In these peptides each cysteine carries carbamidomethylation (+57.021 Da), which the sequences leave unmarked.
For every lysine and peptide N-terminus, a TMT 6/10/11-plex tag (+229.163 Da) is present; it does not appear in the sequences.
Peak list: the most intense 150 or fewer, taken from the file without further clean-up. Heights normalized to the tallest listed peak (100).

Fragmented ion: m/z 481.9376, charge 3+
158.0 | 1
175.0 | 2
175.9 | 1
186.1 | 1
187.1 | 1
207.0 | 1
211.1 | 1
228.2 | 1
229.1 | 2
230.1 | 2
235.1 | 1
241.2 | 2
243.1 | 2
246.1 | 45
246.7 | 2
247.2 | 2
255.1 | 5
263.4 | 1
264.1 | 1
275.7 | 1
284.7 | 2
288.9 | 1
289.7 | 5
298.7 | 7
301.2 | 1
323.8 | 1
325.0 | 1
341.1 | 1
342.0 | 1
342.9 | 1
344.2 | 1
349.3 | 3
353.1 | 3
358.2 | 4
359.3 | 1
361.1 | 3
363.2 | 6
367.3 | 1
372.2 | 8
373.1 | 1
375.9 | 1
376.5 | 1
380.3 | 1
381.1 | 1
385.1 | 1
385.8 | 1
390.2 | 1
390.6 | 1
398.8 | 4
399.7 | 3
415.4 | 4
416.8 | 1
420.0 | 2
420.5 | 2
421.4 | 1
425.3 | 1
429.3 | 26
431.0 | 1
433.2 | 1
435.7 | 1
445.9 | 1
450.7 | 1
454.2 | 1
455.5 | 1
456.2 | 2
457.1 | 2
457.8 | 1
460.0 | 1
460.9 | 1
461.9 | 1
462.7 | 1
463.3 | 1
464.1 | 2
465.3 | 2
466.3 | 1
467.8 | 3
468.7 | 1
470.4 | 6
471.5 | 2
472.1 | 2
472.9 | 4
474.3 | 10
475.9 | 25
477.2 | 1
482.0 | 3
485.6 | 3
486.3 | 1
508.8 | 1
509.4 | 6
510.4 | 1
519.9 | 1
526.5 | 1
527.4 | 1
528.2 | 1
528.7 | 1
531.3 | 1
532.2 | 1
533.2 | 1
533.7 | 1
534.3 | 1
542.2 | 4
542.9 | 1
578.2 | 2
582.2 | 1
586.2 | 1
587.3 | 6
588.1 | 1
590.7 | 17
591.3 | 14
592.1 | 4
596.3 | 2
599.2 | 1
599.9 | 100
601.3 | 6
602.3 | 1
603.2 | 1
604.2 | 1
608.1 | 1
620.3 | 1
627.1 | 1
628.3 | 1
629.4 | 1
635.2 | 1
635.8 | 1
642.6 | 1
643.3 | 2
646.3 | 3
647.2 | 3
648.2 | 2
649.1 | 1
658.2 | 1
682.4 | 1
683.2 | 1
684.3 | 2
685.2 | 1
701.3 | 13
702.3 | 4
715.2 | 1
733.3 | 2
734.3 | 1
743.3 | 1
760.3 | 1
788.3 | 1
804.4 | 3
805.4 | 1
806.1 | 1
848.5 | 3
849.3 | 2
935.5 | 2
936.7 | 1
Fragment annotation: 246.1 -> y2+ +AR; 361.1 -> y3+ +D; 474.3 -> y4+ +L; 587.3 -> y5+ +L; 701.3 -> y6+ +N; 848.5 -> y7+ +F; 935.5 -> y8+ +S; 509.4 -> b3+ +AAH; 255.1 -> b3++; 298.7 -> b4++ +S; 429.3 -> b6++ +FN; 485.6 -> b7++ +L; 542.2 -> b8++ +L; 599.9 -> b9++ +D; 456.2 -> y4-H2O+; 590.7 -> b9-H2O++; 475.9 -> parent-H2O+++; 510.4 -> b3+ isotope; 588.1 -> y5+ isotope; 702.3 -> y6+ isotope; 849.3 -> y7+ isotope
Putative peptide: AAHSFNLLDAR (0.99)
Chemical formula: C61[13C]4H103N18[15N]O18
Error: +5.3 ppm
Intensity explained: 59%
Species: Escherichia coli

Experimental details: Origin (species): Escherichia coli. Recorded for this sample: strain: DH5-alpha; material: cell lysate digest; medium: LB broth. Digest: trypsin. Setup: Orbitrap Fusion, CID. Fragment masses are of low resolution, good to about 0.5 m/z.